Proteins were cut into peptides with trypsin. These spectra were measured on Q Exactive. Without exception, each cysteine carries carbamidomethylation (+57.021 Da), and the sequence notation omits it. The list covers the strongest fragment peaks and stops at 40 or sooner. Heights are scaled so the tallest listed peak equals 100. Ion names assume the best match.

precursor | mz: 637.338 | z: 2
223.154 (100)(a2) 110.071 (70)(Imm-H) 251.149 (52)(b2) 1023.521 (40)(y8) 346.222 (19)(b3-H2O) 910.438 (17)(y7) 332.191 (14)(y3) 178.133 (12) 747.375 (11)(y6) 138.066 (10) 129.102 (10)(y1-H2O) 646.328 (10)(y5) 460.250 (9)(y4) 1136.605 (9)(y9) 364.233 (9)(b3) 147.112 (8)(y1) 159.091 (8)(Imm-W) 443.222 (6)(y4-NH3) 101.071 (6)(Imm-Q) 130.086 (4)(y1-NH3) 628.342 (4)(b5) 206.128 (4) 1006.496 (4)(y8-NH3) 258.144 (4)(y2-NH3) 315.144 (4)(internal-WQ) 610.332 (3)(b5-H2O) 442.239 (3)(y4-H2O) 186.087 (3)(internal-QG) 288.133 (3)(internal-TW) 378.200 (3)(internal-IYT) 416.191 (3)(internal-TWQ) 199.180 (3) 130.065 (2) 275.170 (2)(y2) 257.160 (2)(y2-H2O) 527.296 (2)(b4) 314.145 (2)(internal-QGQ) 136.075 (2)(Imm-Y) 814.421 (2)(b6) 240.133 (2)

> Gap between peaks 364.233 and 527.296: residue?
The match is tyrosine (Y): gap 163.063, residue mass 163.063.

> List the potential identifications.
HIIYTWQGQK
Confidence in the match: 99%
Runners-up: -

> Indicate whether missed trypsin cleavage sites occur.
Missed sites: 0.

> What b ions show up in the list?
b2, b3, b4, b5 and b6.